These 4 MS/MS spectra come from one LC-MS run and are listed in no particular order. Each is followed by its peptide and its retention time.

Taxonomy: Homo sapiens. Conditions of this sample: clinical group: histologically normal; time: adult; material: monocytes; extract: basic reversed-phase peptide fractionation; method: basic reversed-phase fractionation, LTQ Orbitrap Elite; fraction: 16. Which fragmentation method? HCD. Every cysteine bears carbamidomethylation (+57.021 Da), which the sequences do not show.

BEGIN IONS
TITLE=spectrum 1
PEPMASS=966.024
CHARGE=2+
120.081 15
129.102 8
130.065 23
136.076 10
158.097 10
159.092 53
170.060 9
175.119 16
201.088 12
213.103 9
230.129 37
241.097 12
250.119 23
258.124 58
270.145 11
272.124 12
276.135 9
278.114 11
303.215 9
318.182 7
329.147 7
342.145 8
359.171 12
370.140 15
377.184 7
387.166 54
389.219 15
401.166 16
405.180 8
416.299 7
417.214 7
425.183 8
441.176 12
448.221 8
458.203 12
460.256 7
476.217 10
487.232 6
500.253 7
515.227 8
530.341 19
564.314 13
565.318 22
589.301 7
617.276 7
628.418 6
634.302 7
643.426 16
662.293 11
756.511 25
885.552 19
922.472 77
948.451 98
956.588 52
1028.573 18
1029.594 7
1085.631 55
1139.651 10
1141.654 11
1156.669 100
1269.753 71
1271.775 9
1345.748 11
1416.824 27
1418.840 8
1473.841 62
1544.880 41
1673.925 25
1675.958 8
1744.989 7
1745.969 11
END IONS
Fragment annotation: 1156.669 is y10, 1269.753 is y11, 1473.841 is y13, 258.124 is b2, 1085.631 is y9, 387.166 is b3, 159.092 is Imm-W, 956.588 is y8, 1544.880 is y14, 230.129 is a2, 1416.824 is y12, 756.511 is y6, 1673.925 is y15, 885.552 is y7, 530.341 is y4, 401.166 is int. AEAE, 643.426 is y5, 389.219 is int. AGFL, 120.081 is Imm-F, 272.124 is int. AEA, 458.203 is b4, 201.088 is int. AE, 359.171 is a3, 662.293 is b6, 1139.651 is y10-NH3, 276.135 is int. AGF, 303.215 is y2, 129.102 is y1-H2O, 515.227 is b5, 405.180 is int. EAGF, 416.299 is y3, 318.182 is int. GFL, 329.147 is int. AEAG, 634.302 is a6, 487.232 is a5
Hits:
- WAEAGFLAEAELLNLRK 0.99
Retention time: 67.4 min

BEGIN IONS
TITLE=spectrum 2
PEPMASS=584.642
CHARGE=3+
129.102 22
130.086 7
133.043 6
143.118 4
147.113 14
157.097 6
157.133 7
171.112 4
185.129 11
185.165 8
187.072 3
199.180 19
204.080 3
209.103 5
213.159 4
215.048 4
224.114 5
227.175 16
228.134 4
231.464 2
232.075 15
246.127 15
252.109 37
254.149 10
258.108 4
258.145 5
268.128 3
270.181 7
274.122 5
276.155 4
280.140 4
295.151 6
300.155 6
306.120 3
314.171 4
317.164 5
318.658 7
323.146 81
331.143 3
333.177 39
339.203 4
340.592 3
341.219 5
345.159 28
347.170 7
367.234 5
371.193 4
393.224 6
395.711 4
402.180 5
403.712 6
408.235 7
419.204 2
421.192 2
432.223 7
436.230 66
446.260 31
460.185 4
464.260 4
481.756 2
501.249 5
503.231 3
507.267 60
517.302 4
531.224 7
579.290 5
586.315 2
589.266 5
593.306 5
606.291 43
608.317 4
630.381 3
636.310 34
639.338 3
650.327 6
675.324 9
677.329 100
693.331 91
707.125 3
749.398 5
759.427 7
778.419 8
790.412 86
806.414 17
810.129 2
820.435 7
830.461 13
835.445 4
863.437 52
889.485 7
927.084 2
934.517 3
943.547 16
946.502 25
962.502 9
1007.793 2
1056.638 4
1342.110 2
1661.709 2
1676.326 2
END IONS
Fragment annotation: 677.329 is y6, 693.331 is b7, 790.412 is y7, 323.146 is b3, 436.230 is b4, 507.267 is b5, 863.437 is b9, 606.291 is y5, 333.177 is y3, 252.109 is b2, 636.310 is b6, 446.260 is y4, 345.159 is int. IAC, 946.502 is y9, 129.102 is y1-H2O, 806.414 is b8, 232.075 is int. AC, 246.127 is int. CI-CO, 147.113 is y1, 185.129 is int. AL, 675.324 is b7-H2O, 962.502 is b10, 185.165 is int. VI-CO, 778.419 is a8, 347.170 is b7++, 318.658 is b6++, 270.181 is int. LGV, 889.485 is y8, 157.133 is int. AL-CO, 130.086 is y1-NH3, 432.223 is b9++, 408.235 is a4, 133.043 is Imm-C(cam), 393.224 is int. HALA, 295.151 is a3, 300.155 is int. EGL, 403.712 is b8++, 157.097 is int. GV, 341.219 is int. GVIA, 274.122 is int. CI, 258.145 is y2-H2O, 589.266 is y5-NH3, 402.180 is int. ACIG, 224.114 is a2, 209.103 is int. HA, 835.445 is a9, 213.159 is int. VI, 143.118 is int. GL-CO, 371.193 is int. LAEG, 276.155 is y2, 460.185 is int. CIGE, 314.171 is int. LAE, 171.112 is int. GL, 228.134 is int. GLG, 608.317 is a6, 258.108 is int. AEG, 395.711 is y7++, 934.517 is a10, 331.143 is int. CIG, 187.072 is int. EG, 204.080 is int. AC-CO, 481.756 is b10++
Hits:
- [Carbamyl]-AHALAEGLGVIACIGEK 0.99
Retention time: 69.1 min

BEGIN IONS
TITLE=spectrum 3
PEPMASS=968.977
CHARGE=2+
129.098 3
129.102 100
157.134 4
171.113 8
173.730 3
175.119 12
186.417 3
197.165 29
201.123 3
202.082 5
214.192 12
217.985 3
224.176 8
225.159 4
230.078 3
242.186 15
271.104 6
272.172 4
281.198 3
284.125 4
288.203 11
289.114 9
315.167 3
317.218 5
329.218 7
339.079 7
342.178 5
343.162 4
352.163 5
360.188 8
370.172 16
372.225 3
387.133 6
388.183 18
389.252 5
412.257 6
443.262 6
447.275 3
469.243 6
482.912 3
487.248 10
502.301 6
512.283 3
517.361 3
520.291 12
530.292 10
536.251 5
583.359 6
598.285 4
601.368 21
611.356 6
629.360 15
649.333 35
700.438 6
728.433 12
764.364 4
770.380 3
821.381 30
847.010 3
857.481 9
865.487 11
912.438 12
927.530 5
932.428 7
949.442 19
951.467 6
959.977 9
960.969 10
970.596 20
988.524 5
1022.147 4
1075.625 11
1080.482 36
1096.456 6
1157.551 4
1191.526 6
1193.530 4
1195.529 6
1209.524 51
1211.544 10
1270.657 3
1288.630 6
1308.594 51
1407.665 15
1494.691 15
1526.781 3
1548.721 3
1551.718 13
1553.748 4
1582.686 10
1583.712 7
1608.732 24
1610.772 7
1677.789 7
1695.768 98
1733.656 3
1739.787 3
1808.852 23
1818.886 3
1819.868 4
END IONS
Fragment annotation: 1695.768 is y16, 1308.594 is y11, 1209.524 is y10, 1080.482 is y9, 649.333 is y5, 821.381 is y7, 1608.732 is y15, 1808.852 is y17, 601.368 is a7, 949.442 is y8, 629.360 is b7, 1407.665 is y12, 242.186 is b2, 1494.691 is y13, 1551.718 is y14, 520.291 is y4, 728.433 is b8, 214.192 is a2, 288.203 is y2, 530.292 is b6, 959.977 is parent-H2O++, 289.114 is int. SGGS, 857.481 is b9, 224.176 is b2-H2O, 329.218 is b3, 502.301 is a6, 611.356 is b7-H2O, 1288.630 is b13, 1191.526 is y10-H2O, 443.262 is b5, 700.438 is a8, 202.082 is int. SGG, 389.252 is y3, 225.159 is b2-NH3, 764.364 is y6, 512.283 is b6-H2O, 372.225 is y3-NH3, 315.167 is int. ISGG, 201.123 is int. IS
Hits:
- KISGGSVVEMQGDEMTRI 0.99
Retention time: 42.7 min

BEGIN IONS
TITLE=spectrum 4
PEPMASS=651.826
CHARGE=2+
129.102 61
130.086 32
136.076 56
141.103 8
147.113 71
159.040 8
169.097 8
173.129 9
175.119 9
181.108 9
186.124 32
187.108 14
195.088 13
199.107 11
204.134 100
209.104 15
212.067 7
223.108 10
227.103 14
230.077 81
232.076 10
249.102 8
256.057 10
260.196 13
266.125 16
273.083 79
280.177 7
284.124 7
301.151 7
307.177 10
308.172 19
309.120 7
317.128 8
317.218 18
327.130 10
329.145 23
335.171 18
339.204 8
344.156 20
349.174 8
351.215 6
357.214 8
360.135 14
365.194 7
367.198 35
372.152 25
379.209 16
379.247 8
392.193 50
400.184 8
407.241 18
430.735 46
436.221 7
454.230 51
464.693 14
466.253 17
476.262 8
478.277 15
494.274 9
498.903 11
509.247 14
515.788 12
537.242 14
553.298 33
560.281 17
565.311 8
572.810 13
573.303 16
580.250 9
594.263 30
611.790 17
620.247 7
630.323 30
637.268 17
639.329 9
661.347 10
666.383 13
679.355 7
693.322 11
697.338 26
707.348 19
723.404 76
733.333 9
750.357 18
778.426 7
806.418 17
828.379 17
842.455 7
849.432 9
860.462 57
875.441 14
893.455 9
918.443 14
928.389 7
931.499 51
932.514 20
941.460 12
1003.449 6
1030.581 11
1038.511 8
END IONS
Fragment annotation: 204.134 is y2, 273.083 is b2, 723.404 is y7, 147.113 is y1, 129.102 is y1-H2O, 860.462 is y8, 136.076 is Imm-Y, 931.499 is y9, 454.230 is y4, 430.735 is y8++, 367.198 is y3, 553.298 is y5, 130.086 is y1-NH3, 186.124 is y2-H2O, 372.152 is b3, 344.156 is a3, 308.172 is int. VAH, 750.357 is b7, 407.241 is int. HGIV, 637.268 is b6, 466.253 is y9++, 266.125 is int. AHG, 379.209 is int. AHGI, 209.104 is int. AH, 918.443 is b9-H2O, 187.108 is y2-NH3, 195.088 is int. HG, 666.383 is y6, 572.810 is y11++, 515.788 is y10++, 256.057 is b2-NH3, 733.333 is b7-NH3, 580.250 is b5, 181.108 is int. AH-CO, 159.040 is b1, 357.214 is int. GIVS, 842.455 is y8-H2O, 436.221 is y4-H2O, 365.194 is int. VAHG, 620.247 is b6-NH3
Hits:
- [Carbamyl]-N[Deamidated]NVAHGIVSYGK 0.90
- [Carbamyl]-NN[Deamidated]VAHGIVSYGK 0.10
Retention time: 31.4 min